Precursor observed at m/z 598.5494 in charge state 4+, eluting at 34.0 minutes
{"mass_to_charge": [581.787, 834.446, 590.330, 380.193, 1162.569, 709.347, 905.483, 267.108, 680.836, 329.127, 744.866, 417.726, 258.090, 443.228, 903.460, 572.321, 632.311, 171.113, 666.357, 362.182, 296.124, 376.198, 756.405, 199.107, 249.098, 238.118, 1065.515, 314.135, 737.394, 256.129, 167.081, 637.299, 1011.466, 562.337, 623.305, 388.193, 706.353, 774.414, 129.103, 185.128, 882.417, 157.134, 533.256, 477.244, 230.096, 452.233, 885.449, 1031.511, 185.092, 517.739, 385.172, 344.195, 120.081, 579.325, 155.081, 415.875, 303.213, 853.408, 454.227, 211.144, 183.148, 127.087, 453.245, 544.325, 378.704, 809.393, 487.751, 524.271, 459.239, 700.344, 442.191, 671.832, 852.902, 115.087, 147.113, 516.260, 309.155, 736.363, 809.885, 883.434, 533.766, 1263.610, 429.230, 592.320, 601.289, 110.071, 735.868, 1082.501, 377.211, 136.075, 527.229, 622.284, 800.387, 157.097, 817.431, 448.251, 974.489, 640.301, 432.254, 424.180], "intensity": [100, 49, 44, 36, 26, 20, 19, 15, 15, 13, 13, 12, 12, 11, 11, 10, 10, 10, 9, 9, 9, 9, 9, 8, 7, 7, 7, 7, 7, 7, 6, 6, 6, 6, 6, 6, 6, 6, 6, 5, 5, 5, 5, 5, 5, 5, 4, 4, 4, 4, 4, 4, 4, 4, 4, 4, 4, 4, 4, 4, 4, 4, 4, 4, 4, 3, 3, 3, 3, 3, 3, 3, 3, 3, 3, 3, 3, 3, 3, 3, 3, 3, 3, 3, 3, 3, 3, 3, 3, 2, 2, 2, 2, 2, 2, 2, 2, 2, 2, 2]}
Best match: EHLPLPSEAGPTPC[Carbamidomethyl]APASFERK (99%)
Modifications: carbamidomethylation on C14
Chemical formula: C105H163N29O33S
Calculated mass: 2390.1689 Da
Mass error: -0.2 ppm
Share of listed intensity explained: 87%
Order taken from the database: E1-H2
Explained peaks: 147.113: y1 | 303.213: y2 | 432.254: y3 | 579.325: y4 | 666.357: y5 | 737.394: y6 | 834.446: y7 | 417.726: y7(2+) | 905.483: y8 | 453.245: y8(2+) | 1065.515: y9 | 533.256: y9(2+) | 1162.569: y10 | 581.787: y10(2+) | 388.193: y10(3+) | 1263.610: y11 | 632.311: y11(2+) | 680.836: y12(2+) | 454.227: y12(3+) | 709.347: y13(2+) | 744.866: y14(2+) | 809.393: y15(2+) | 852.902: y16(2+) | 601.289: y17(3+) | 267.108: b2 | 380.193: b3 | 477.244: b4 | 590.330: b5 | 344.195: b6(2+) | 774.414: b7 | 903.460: b8 | 452.233: b8(2+) | 974.489: b9 | 487.751: b9(2+) | 1031.511: b10 | 516.260: b10(2+) | 129.103: y1-H2O | 623.305: y11-H2O(2+) | 671.832: y12-H2O(2+) | 700.344: y13-H2O(2+) | 800.387: y15-H2O(2+) | 249.098: b2-H2O | 362.182: b3-H2O | 459.239: b4-H2O | 572.321: b5-H2O | 756.405: b7-H2O | 378.704: b7-H2O(2+) | 885.449: b8-H2O | 443.228: b8-H2O(2+) | 562.337: a5 | 127.087: internal-GP-CO | 155.081: internal-GP | 157.097: internal-PS-CO | 167.081: internal-PS-H2O | 171.113: internal-PT-CO | 183.148: internal-LP-CO | 185.092: internal-PS | 199.107: internal-PT | 211.144: internal-LP | 230.096: internal-PC[Carbamidomethyl]-CO | 238.118: internal-GPT-H2O | 256.129: internal-GPT | 258.090: internal-PC[Carbamidomethyl] | 296.124: internal-PSE-H2O | 314.135: internal-PSE | 329.127: internal-PC[Carbamidomethyl]A | 385.172: internal-PSEA | 442.191: internal-PSEAG | 524.271: internal-PLPSE | 527.229: internal-PTPC[Carbamidomethyl]A | 110.071: imm(H) | 120.081: imm(F) | 853.408: y16(2+) iso1

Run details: The method of fragmentation was HCD. Sample: chemically synthesised peptides.